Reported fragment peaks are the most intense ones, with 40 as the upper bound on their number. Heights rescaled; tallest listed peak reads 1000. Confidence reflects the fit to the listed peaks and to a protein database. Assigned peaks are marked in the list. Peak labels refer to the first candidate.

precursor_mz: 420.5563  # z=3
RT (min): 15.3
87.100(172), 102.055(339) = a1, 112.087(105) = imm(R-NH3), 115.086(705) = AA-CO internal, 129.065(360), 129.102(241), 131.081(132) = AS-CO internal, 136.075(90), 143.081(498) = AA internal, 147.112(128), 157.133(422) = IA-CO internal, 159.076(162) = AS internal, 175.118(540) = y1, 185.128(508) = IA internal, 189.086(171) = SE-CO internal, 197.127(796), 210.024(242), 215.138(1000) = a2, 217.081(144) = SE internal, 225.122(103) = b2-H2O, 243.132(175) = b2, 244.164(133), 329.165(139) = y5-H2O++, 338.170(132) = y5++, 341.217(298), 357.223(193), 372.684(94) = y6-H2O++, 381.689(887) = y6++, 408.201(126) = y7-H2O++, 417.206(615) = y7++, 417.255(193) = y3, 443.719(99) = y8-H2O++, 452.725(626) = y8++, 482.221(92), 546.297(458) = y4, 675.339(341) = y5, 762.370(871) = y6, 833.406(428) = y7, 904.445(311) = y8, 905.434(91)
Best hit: EIIAASEENKR
Confidence: 99%
Formula: C52H90N16O20
Calculated mass: 1258.6517 Da
Error: -3.7 ppm
Cleavages seen: 8 of 10
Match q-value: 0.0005
Protein's organism: Nitrospira moscoviensis
Observed mass: 1258.647 Da

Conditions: Sample origin: Nitrospira moscoviensis. Recorded for this sample: run type: fraction series; strain: M-1; genome: NZ_CP011801.1; material: cells; medium: NOB mineral salts medium with nitrite; setting: membrane bioreactor, steady state; extract: soluble protein fraction, high pH reversed-phase fractionated; fraction: high pH fraction 1. The protease used was trypsin. The experiment used Q Exactive as its mass spectrometer.